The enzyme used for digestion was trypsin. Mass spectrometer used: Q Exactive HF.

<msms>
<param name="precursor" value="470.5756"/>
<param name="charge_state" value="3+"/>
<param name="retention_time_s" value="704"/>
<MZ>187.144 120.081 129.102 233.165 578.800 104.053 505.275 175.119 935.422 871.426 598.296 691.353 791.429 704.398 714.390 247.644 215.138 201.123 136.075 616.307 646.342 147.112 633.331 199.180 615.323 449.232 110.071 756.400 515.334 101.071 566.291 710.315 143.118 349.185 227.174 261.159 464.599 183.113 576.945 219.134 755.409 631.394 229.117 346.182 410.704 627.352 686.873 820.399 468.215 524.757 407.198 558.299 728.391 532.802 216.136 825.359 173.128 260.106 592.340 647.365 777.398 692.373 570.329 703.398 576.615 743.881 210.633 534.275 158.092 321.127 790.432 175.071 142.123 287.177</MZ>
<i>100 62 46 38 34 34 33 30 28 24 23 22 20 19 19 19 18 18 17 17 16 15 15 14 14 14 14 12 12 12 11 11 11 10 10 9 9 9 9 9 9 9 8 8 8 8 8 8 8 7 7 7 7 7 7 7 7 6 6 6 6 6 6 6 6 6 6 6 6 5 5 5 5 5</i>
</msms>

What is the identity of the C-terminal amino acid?
Arginine, symbol R.

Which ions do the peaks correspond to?
104.053: M immonium | 120.081: F immonium | 158.092: y1-17 | 175.119: y1 | 187.144: a2 | 215.138: b2 | 346.182: y6^2+ | 410.704: y7^2+ | 468.215: y8^2+ | 524.757: y9^2+ | 566.291: y10-64^2+ | 598.296: y10^2+ | 627.352: y6-64 | 691.353: y6 | 756.400: y7-64 | 820.399: y7 | 871.426: y8-64 | 935.422: y8

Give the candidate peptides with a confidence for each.
TIFIDEGPSM[Oxidation]KR (98%)

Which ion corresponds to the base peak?
The peak at m/z 187.144 is the ion a2, which here means the first 2 residues (TI), charge 1+, minus CO.

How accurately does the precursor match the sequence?
Computed m/z 470.5746, giving +2.1 ppm error.

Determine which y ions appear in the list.
y1, y6, y7, y8, y9 and y10.

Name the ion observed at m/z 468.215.
The signal at m/z 468.215 is annotated y8^2+: the last 8 residues (DEGPSMKR), charge 2+.